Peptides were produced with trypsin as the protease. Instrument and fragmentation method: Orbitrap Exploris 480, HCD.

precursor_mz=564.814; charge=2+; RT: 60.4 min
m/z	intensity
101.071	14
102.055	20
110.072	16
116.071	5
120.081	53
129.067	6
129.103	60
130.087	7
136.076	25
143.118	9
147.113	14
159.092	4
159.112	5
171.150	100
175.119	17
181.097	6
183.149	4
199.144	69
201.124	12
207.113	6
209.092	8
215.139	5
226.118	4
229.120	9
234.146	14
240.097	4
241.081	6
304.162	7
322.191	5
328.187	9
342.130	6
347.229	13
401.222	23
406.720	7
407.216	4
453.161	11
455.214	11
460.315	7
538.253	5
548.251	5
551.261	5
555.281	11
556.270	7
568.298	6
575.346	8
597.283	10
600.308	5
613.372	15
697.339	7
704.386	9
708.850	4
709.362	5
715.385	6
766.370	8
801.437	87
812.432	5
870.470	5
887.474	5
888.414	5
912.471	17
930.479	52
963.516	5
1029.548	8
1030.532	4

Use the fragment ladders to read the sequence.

Charge 2+ and m/z 564.814 put the neutral mass of the precursor at 1127.613 Da.

The y series goes from the C-terminus, and its starting value is water plus a proton (19.018):
y1 147.113: +128.095 = K
y2 234.146: +87.033 = S
y3 347.229: +113.083 = L/I
y4 460.315: +113.086 = L/I
y5 575.346: +115.031 = D
y6 704.386: +129.040 = E
y7 801.437: +97.051 = P
y8 930.479: +129.042 = E
y9 1029.548: +99.069 = V
From: last y ion; to: whole peptide (MH+); difference: 99.07 = V

b series, read from the N-terminus, beginning at a proton (1.007):
b2 199.144: +198.137 = maybe V + V
b3 328.187: +129.043 = E

The matching peptide is VVEPEDIISK; 1127.607 Da is its calculated mass. The ladders do not distinguish L from I.

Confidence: 0.99
Peak labels: 147.113 (y1), 234.146 (y2), 347.229 (y3), 460.315 (y4), 575.346 (y5), 704.386 (y6), 801.437 (y7), 401.222 (y7^2), 930.479 (y8), 1029.548 (y9), 199.144 (b2), 328.187 (b3), 129.103 (y1-18), 130.087 (y1-17), 912.471 (y8-18), 171.150 (a2), 201.124 (int IS), 229.120 (int VE), 342.130 (int PED), 455.214 (int VEPE), 568.298 (int PEDII), 102.055 (Imm-E)